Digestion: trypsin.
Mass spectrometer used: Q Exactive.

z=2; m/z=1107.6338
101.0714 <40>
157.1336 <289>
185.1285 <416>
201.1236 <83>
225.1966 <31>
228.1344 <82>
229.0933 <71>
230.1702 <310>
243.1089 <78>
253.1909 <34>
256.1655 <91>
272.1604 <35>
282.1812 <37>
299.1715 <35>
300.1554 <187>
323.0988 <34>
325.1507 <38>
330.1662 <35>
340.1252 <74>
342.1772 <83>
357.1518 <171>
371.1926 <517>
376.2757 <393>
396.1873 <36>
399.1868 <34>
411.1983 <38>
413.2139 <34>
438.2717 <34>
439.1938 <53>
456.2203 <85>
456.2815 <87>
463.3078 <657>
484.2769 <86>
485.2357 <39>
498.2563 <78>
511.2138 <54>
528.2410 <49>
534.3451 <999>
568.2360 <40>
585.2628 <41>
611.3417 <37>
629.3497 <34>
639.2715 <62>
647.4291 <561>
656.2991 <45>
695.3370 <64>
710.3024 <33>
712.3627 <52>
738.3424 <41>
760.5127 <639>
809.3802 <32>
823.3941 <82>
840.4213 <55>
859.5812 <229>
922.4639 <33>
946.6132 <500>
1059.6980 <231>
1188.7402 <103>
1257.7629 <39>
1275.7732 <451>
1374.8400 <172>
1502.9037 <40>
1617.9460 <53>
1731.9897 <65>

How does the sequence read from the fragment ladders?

The precursor sits at m/z 1107.6338 with charge 2+, so the neutral mass is 2213.253 Da.

y ladder from the C-terminus, baseline water + proton = 19.018:
y1 376.2757: +357.2579 = K(+229.16)
y2 463.3078: +87.0321 = S
y3 534.3451: +71.0373 = A
y4 647.4291: +113.0840 = L/I
y5 760.5127: +113.0836 = L/I
y6 859.5812: +99.0685 = V
y7 946.6132: +87.0320 = S
y8 1059.6980: +113.0848 = L/I
y9 1188.7402: +129.0422 = E
y10 1275.7732: +87.0330 = S
y11 1374.8400: +99.0668 = V
y12 1502.9037: +128.0637 = Q
Delta (MH+ - last y): 711.36 = residues not identified by this step

b-ion series, N-terminus onward, starting at 1.007 (a proton):
b2 185.1285: +184.1212 = a mass that would fit A + L/I
b3 256.1655: +71.0370 = A
b4 371.1926: +115.0271 = D
b5 484.2769: +113.0843 = L/I
b7 712.3627: +228.0858 = a mass that would fit M + P, or N + N
b8 840.4213: +128.0586 = Q

From these steps alone: [gap 184.1212]ADL[gap 228.0858]QVSELSVLLASK[TMT6plex]. L = Leu or Ile.

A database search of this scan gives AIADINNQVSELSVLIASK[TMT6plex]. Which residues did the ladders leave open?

The gap of 184.1212 is AI, calculated 184.121.
The gap of 228.0858 is NN, calculated 228.086.
Calculated mass 2213.247 Da; observed 2213.253 Da.

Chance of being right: 0.99
Ions assigned: y1 = 376.2757, y2 = 463.3078, y3 = 534.3451, y4 = 647.4291, y5 = 760.5127, y6 = 859.5812, y7 = 946.6132, y8 = 1059.6980, y9 = 1188.7402, y10 = 1275.7732, y11 = 1374.8400, y12 = 1502.9037, b2 = 185.1285, b3 = 256.1655, b4 = 371.1926, b5 = 484.2769, b7 = 712.3627, b8 = 840.4213, y10-H2O = 1257.7629, b7-NH3 = 695.3370, b8-NH3 = 823.3941, b9-NH3 = 922.4639, a2 = 157.1336, a5 = 456.2815, internal LS = 201.1236, internal IN = 228.1344, internal NN = 229.0933, internal NQ = 243.1089, internal IAS = 272.1604, internal IAD = 300.1554, internal SEL = 330.1662, internal INN = 342.1772, internal NNQ = 357.1518, internal NNQV = 456.2203, Imm-Q = 101.0714, whole tag = 230.1702